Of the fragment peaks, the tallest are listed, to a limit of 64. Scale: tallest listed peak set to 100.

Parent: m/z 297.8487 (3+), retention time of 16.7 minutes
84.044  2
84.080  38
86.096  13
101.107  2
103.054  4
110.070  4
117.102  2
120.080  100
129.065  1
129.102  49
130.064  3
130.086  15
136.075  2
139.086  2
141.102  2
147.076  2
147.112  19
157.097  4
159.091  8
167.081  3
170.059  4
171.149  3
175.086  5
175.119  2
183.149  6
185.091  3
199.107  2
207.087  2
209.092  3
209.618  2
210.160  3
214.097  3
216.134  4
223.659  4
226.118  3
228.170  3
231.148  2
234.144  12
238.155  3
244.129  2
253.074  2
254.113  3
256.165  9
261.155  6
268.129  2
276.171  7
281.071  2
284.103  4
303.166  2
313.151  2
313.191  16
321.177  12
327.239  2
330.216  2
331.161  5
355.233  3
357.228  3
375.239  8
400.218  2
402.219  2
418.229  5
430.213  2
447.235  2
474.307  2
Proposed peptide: FKVVPSSK
Certainty: 0.99
Mods: none; Monoisotopic mass: 890.5226 Da; Intensity explained: 66%; Bonds covered: 6 of 7; From protein: Thioredoxin, putative (TGME49_209950, A0A125YN61); Taxon: Toxoplasma gondii; Order not shown by the fragments: F1-K2
Matched peaks:
84.080	immonium K-NH3
101.107	immonium K
120.080	immonium F
129.102	y1-H2O+
130.086	y1-NH3+
147.112	y1+
157.097	internal PS-CO
167.081	internal PS-H2O
185.091	internal PS
209.618	y4++
216.134	y2-H2O+
228.170	internal KV
234.144	y2+
276.171	b2+
303.166	y3-H2O+
321.177	y3+
327.239	internal KVV
357.228	b3-H2O+
375.239	b3+
400.218	y4-H2O+
418.229	y4+
474.307	b4+

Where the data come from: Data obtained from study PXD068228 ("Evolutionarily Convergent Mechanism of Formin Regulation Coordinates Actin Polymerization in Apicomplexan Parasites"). Sample origin: Toxoplasma gondii ME49. Conditions of this sample: strain: ME49; extract: in-gel tryptic digest. Digestion was done with trypsin. The spectra were recorded on Orbitrap Eclipse.